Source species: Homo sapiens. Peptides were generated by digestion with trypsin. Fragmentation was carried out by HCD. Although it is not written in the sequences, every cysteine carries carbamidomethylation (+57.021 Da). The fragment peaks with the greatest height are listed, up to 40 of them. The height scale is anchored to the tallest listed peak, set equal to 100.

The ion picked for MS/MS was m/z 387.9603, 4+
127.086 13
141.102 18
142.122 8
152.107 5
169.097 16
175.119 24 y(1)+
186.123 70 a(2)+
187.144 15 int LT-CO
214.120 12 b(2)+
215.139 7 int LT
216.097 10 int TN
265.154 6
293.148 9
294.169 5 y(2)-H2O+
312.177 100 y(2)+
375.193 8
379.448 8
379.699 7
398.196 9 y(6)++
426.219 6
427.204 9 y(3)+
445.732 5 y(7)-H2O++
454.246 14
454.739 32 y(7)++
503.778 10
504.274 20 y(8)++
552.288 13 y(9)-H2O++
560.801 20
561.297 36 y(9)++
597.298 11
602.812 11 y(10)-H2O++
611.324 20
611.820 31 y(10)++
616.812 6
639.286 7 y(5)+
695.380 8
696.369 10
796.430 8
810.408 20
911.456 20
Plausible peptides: {"NVLTNVLRPDN[+0.9840]HR": 0.99}
Error: -3.1 ppm
Share of listed intensity explained: 63%
Cleavages seen: 10 of 12
Protein match: Partitioning defective 6 homolog beta (PARD6B, Q9BYG5)
Location: 114-126
Residues the ladder does not order: N1-V2, P9-D10